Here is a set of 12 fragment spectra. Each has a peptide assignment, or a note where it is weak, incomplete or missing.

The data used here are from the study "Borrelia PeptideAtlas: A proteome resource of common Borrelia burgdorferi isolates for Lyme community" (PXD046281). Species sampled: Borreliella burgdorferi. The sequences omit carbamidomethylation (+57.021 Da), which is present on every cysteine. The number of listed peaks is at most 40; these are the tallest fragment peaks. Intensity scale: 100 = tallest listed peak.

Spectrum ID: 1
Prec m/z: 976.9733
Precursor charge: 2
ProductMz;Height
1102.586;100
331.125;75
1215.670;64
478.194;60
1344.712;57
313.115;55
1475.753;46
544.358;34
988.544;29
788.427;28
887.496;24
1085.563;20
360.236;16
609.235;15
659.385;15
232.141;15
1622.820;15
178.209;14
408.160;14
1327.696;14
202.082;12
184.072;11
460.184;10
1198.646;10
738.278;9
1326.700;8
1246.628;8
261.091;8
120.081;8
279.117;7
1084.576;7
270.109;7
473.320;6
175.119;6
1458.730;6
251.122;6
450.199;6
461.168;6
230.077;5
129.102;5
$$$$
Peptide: (ac)-GTEFMEINTVEDAIKGR selected as M+1
ID confidence: 0.99
PTMs: acetylation on the N-terminus
Formula: C83H134N22O30S
Monoisotopic mass: 1950.9357 Da
Fragment matches:
ion	m/z
y(1)	175.119
y(2)	232.141
y(3)	360.236
y(4)	473.320
y(5)	544.358
y(6)	659.385
y(7)	788.427
y(8)	887.496
y(9)	988.544
y(10)	1102.586
y(11)	1215.670
y(12)	1344.712
y(13)	1475.753
y(14)	1622.820
y(10)-H2O	1084.576
y(10)-NH3	1085.563
y(11)-NH3	1198.646
y(12)-H2O	1326.700
y(12)-NH3	1327.696
y(13)-NH3	1458.730
int FM-CO	251.122
int ME	261.091
int FM	279.117
int EFM	408.160
imm F	120.081

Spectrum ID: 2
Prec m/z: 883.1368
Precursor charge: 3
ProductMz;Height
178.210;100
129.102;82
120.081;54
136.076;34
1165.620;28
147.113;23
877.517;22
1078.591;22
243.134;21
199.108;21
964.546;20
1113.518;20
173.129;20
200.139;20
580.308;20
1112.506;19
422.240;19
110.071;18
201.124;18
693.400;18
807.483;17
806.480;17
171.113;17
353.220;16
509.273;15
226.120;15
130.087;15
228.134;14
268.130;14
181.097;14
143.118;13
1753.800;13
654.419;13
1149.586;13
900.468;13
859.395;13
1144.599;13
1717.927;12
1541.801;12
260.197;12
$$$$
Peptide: not identified

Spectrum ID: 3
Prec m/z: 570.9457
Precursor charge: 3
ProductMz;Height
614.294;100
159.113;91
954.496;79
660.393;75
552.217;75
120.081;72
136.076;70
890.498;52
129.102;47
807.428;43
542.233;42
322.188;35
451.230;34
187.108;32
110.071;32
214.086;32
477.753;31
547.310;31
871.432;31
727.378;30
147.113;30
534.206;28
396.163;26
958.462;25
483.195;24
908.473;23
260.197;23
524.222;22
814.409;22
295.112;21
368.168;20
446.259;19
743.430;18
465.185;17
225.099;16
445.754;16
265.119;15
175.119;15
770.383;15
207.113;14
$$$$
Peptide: M(ox)DKFLTSGSLYEFR selected as M+1
ID confidence: 0.99
PTMs: oxidation on M1
Formula: C77H116N18O24S
Monoisotopic mass: 1708.8131 Da
Fragment matches:
ion	m/z
y(1)	175.119
y(2)	322.188
y(3)	451.230
y(4)	614.294
y(5)	727.378
y(6)	814.409
y(7)	871.432
y(8)	958.462
imm F	120.081
imm Y	136.076

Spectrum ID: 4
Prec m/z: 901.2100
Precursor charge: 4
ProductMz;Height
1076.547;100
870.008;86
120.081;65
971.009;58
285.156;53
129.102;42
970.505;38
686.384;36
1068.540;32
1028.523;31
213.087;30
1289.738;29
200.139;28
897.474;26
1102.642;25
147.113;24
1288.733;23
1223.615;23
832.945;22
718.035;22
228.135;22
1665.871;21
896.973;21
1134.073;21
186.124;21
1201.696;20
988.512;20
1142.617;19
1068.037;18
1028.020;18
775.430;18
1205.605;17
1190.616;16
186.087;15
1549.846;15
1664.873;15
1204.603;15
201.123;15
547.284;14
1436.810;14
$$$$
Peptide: no reliable match

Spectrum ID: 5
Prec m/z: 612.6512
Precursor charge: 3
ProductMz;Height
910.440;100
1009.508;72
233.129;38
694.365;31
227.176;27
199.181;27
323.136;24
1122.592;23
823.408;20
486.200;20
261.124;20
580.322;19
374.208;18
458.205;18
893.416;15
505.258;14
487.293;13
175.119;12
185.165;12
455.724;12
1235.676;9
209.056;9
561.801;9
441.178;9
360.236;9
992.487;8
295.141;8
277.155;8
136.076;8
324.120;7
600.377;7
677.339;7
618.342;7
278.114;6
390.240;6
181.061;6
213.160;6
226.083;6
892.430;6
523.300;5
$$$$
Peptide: (pyro)-EN(deam)PYLLIVSENGYGKR selected as M+1
ID confidence: 0.45
Alternative assignments: (pyro)-ENPYLLIVSENGYGKR selected as M+2 (confidence 0.45)
A deamidated peptide is hard to tell from a heavier isotope of the unmodified one.
Fragment matches (first sequence):
ion	m/z
y(1)	175.119
y(3)	360.236
y(4)	523.300
y(5)	580.322
y(6)	694.365
y(7)	823.408
y(8)	910.440
y(8)^2+	455.724
y(9)	1009.508
y(9)^2+	505.258
y(10)	1122.592
y(10)^2+	561.801
y(11)	1235.676
y(11)^2+	618.342
b(3)	324.120
y(6)-NH3	677.339
y(8)-H2O	892.430
y(8)-NH3	893.416
y(9)-NH3	992.487
b(2)-H2O	209.056
int IV-CO	185.165
int LL-CO	199.181
int IV	213.160
int LL	227.176
int PY-CO	233.129
int PY	261.124
int YL	277.155
int GYG	278.114
int PYL	374.208
int YLL	390.240
int PYLL	487.293
int PYLLI	600.377
imm Y	136.076

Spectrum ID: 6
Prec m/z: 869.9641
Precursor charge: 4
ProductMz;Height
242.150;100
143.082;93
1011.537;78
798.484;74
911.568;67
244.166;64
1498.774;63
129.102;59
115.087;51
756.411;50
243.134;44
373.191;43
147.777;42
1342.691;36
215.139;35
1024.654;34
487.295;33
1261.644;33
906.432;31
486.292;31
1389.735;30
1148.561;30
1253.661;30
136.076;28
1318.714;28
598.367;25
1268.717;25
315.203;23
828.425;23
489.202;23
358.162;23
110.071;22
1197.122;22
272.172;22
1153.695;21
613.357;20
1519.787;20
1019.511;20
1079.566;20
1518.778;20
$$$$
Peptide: no peptide assigned

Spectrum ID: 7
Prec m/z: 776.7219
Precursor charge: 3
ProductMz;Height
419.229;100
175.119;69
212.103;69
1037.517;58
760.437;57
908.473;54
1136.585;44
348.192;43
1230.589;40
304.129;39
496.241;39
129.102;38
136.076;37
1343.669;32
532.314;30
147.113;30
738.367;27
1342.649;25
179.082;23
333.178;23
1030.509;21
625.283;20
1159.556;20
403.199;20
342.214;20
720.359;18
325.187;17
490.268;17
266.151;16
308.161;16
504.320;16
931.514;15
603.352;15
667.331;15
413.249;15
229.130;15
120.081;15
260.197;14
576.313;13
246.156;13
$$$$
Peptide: no peptide assigned

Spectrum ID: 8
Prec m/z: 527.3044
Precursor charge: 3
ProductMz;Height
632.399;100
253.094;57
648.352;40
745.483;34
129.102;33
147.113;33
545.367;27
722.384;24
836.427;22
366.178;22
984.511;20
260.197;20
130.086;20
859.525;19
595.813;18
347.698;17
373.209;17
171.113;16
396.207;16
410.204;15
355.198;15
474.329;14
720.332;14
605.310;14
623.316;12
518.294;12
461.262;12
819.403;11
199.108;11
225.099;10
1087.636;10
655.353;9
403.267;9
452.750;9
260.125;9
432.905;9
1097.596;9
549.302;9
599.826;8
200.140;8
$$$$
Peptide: IGIPTISIEHN(deam)QKK selected as M+1
ID confidence: 0.90
PTMs: deamidation on N11
Formula: C70H119N19O22
Monoisotopic mass: 1577.8777 Da
Fragment matches:
ion	m/z
y(1)	147.113
y(3)	403.267
y(4)	518.294
y(5)	655.353
y(8)	984.511
y(9)	1097.596
y(9)^2+	549.302
y(10)^2+	599.826
y(11)^2+	648.352
b(2)	171.113
y(1)-H2O	129.102
y(1)-NH3	130.086

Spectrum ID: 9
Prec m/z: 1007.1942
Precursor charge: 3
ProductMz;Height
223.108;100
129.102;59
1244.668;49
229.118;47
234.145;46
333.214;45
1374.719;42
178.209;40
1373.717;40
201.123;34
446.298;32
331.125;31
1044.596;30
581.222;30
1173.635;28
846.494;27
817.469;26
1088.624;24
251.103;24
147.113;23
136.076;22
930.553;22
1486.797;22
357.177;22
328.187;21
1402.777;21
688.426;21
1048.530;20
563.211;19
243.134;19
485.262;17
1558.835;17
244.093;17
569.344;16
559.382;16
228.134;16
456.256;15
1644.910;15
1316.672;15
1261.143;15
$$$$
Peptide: unidentified

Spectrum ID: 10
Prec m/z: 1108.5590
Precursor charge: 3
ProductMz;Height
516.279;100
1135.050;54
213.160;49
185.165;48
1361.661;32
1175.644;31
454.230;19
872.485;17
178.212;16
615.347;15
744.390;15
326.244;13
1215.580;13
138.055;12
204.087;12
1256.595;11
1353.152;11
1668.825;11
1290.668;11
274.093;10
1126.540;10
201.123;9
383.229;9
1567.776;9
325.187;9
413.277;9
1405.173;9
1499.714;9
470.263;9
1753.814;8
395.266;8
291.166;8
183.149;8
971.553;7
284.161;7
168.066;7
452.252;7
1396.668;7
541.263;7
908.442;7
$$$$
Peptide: none found

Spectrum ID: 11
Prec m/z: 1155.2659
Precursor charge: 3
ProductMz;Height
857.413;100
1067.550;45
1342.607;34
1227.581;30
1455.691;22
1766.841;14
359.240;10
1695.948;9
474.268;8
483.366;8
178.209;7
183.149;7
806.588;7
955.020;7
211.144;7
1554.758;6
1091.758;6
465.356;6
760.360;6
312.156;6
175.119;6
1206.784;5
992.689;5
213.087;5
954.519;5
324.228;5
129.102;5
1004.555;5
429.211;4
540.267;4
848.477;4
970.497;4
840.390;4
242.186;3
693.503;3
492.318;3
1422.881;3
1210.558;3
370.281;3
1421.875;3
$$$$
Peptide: KLKIPIISVVDTNCNPDVIDCPIPGNDDAIR selected as M+2
ID confidence: 0.99
PTMs: only the fixed ones
Formula: C149H249N41O49S2
Monoisotopic mass: 3460.7694 Da
Fragment matches:
ion	m/z
y(1)	175.119
y(3)	359.240
y(4)	474.268
y(7)	760.360
y(8)	857.413
y(8)^2+	429.211
y(9)	970.497
y(10)	1067.550
y(11)	1227.581
y(12)	1342.607
y(13)	1455.691
y(14)	1554.758
y(16)	1766.841
b(2)	242.186
b(3)	370.281
b(4)	483.366
b(6)	693.503
b(7)	806.588
b(9)	992.689
b(10)	1091.758
b(11)	1206.784
b(13)	1421.875
b(15)	1695.948
b(15)^2+	848.477
b(17)^2+	954.519
y(8)-NH3	840.390
y(11)-NH3	1210.558
b(4)-H2O	465.356
int IP-CO	183.149
int IP	211.144
int PD	213.087
int PDV	312.156
int IPI	324.228
int PDVID	540.267
b(17)^2+ M+1	955.020
b(13) M+1	1422.881

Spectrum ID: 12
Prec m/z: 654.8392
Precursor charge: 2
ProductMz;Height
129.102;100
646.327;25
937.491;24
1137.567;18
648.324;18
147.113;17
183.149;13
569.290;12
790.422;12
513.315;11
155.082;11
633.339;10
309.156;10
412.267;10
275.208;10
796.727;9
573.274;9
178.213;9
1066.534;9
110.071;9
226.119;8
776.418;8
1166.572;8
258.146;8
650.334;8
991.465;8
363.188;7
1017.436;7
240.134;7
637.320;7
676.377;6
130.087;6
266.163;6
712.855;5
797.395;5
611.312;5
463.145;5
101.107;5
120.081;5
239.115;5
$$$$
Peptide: no reliable match